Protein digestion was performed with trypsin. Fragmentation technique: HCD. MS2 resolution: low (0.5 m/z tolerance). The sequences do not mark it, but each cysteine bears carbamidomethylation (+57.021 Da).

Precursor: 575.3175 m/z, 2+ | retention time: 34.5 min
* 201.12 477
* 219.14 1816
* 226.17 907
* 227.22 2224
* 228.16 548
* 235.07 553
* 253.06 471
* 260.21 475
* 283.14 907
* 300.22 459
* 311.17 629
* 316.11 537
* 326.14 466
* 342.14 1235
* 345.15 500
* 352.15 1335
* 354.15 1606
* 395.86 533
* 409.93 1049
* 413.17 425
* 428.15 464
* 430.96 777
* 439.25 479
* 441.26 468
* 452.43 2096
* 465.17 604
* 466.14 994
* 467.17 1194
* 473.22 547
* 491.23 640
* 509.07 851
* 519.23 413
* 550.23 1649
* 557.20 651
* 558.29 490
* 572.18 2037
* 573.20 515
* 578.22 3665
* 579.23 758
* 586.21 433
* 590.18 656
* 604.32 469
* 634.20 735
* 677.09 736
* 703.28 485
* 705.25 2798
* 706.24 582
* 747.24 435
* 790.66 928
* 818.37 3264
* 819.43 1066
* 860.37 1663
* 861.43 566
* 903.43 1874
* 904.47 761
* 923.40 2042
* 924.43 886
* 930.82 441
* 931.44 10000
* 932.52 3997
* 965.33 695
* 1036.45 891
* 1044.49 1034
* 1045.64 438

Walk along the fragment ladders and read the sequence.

The precursor is at m/z 575.3175, its charge is 2+, and its neutral mass is 1148.620 Da.

Starting from water plus a proton (19.018), the y series reads from the C-terminus:
y2 219.14: +200.12 = a gap consistent with A + E, or L/I + S, or T + V
y? 572.18: +353.04 = residues not identified by this step
y? 923.40: +351.22 = residues not identified by this step
y? 1036.45: +113.05 = L/I
Last y ion to whole peptide (MH+): 113.18 = L/I

Series: b; read from: N-terminus; start: a proton (1.007):
b2 227.22: +226.21 = a gap consistent with E + P, or L/I + L/I
b3 342.14: +114.92 = D
b4 441.26: +99.12 = V
b5 578.22: +136.96 = H
b? 860.37: +282.15 = residues not identified by this step
b? 931.44: +71.07 = A
b? 1044.49: +113.05 = L/I
Between the last b ion and the whole peptide (MH+ - H2O): 87.13 = S

The steps fix LLDVH<282.15>ALS, where a mass stands for residues that they leave open. Read L as L or I.

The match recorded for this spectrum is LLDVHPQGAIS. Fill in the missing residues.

282.15 = PQG (calculated 282.133)
The whole peptide comes to 1148.619 Da, against 1148.620 measured.

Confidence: 0.99
Interpreted peaks:
b9: 931.44
b9 iso1: 932.52
b5: 578.22
b2: 227.22
y9: 923.40
y6: 572.18
a9: 903.43
y2: 219.14
b8: 860.37
a5: 550.23
b3: 342.14
b10: 1044.49
b9^2: 466.14
y10: 1036.45
y9 iso1: 924.43
b5 iso1: 579.23
b8 iso1: 861.43
y6 iso1: 573.20
y2-H2O: 201.12
b4: 441.26
b10 iso1: 1045.64
a4: 413.17